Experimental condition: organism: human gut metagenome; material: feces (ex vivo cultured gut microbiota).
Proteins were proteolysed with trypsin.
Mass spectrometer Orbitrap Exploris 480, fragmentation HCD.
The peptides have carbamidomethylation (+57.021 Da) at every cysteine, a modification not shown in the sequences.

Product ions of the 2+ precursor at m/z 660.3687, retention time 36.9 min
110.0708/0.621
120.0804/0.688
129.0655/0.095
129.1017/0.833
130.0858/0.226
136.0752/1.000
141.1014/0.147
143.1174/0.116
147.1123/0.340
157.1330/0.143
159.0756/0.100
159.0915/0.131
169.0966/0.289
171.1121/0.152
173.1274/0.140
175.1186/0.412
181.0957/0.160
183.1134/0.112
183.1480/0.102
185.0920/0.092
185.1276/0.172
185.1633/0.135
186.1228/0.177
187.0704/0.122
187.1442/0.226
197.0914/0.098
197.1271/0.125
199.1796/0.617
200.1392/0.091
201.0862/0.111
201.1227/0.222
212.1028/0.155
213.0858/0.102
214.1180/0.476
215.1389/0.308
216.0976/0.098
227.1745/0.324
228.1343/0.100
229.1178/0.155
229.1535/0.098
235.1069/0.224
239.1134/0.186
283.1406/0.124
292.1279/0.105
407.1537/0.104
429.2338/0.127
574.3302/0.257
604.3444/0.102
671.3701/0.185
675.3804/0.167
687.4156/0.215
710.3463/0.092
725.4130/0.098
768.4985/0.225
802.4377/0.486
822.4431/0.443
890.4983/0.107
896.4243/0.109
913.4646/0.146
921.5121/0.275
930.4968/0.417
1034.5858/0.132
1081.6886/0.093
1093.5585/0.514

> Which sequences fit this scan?
LLYQDLSLAQR
Conf.: very high

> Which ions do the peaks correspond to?
136.0752 (immonium Y), 199.1796 (a2), 1093.5585 (y9), 802.4377 (y7), 930.4968 (y8), 175.1186 (y1), 227.1745 (b2), 574.3302 (y5), 687.4156 (y6), 913.4646 (y8-NH3), 429.2338 (int(DLSL)), 407.1537 (int(YQD))

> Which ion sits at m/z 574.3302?
The ion at m/z 574.3302 is y5, corresponding to the last 5 residues (SLAQR), charge 1+.

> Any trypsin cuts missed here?
Zero missed sites.

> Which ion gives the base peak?
Peak m/z 136.0752 -> immonium Y: the immonium ion of tyrosine.

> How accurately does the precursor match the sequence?
The mass error is -1.3 ppm, as the calculated m/z is 660.3695.